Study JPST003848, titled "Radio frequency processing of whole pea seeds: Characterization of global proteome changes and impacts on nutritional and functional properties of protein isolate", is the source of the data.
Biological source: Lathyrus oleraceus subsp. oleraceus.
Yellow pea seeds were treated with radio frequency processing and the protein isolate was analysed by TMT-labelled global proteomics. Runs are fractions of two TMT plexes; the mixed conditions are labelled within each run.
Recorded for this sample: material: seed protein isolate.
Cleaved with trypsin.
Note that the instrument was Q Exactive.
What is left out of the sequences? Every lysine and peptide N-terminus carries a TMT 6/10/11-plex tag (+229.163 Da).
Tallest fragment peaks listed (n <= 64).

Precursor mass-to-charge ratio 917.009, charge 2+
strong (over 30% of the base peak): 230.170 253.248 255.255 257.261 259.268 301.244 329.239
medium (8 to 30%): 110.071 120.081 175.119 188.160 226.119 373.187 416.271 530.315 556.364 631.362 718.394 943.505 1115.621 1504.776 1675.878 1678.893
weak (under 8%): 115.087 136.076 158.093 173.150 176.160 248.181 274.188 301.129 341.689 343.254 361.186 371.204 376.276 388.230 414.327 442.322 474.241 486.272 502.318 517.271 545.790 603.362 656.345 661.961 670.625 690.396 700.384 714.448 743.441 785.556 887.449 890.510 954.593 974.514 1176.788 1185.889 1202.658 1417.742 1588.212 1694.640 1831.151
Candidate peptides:
1) VSNTSPQFLLENVR | near certain, 99%
Calculated mass: 1831.9995 Da
Explained intensity: 46%
Bonds covered: 11 of 13
Protein match: DPP6 N-terminal domain-like protein (KIW84_052592, A0A9D4WS58)
Organism: Pisum sativum
Measured neutral mass: 1832.003 Da
Stretches of unproven order: P6-Q7
Explained peaks: y1 +R at 175.119 | y2 +V at 274.188 | y3 +N at 388.230 | y4 +E at 517.271 | y6 +LL at 743.441 | y7 +F at 890.510 | y9 +PQ at 1115.621 | y10 +S at 1202.658 | y12 +NT at 1417.742 | y13 +S at 1504.776 | b1 +V at 329.239 | b2 +S at 416.271 | b3 +N at 530.315 | b4 +T at 631.362 | b5 +S at 718.394 | b7 +PQ at 943.505 | y1-NH3 at 158.093 | y3-NH3 at 371.204 | b5-H2O at 700.384 | a1 at 301.244 | a3 at 502.318 | a4 at 603.362 | a5 at 690.396 | internal PQF at 373.187 | internal PQFL at 486.272 | immonium F at 120.081 | whole tag at 230.170